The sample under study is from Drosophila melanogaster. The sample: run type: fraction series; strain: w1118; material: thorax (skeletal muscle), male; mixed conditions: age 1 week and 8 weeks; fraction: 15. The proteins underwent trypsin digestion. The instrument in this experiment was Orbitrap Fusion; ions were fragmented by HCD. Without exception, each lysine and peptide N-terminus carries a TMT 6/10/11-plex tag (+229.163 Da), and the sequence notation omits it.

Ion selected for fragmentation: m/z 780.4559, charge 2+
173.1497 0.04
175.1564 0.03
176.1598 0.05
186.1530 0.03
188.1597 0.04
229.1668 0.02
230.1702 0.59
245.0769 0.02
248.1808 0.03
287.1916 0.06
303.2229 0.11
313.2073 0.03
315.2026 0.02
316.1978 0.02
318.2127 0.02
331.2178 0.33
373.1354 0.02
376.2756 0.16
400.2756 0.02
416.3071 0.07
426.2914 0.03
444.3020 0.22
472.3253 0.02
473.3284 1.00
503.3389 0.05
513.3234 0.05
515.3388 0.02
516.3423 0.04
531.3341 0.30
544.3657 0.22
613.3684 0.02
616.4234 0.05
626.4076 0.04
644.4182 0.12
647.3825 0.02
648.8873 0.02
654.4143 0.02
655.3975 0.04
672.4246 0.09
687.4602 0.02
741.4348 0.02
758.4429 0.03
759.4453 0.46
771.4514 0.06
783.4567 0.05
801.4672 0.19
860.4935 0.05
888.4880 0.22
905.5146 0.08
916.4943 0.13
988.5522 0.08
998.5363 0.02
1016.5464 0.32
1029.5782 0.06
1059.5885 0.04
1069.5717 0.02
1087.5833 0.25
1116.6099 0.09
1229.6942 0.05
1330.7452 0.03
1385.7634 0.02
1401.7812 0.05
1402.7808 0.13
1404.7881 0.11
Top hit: TLSIDEQAPK 0.99
Error: +0.0 ppm
Backbone bonds with an ion: 9 of 9
From protein: Titin (sls, Q9I7U4)
Organism: Drosophila melanogaster
Residues whose order the peaks leave open: none
Labelled peaks:
- 230.1702: cleaved tag
- 245.0769: int DE
- 303.2229: a1
- 331.2178: b1
- 373.1354: int DEQ
- 376.2756: y1
- 416.3071: a2
- 426.2914: b2-H2O
- 444.3020: b2
- 473.3284: y2
- 503.3389: a3
- 513.3234: b3-H2O
- 531.3341: b3
- 544.3657: y3
- 616.4234: a4
- 626.4076: b4-H2O
- 644.4182: b4
- 654.4143: y4-H2O
- 655.3975: y4-NH3
- 672.4246: y4
- 741.4348: b5-H2O
- 759.4453: b5
- 771.4514: parent-H2O 2+
- 783.4567: y5-H2O
- 801.4672: y5
- 860.4935: a6
- 888.4880: b6
- 916.4943: y6
- 988.5522: a7
- 998.5363: b7-H2O
- 1016.5464: b7
- 1029.5782: y7
- 1059.5885: a8
- 1069.5717: b8-H2O
- 1087.5833: b8
- 1116.6099: y8
- 1229.6942: y9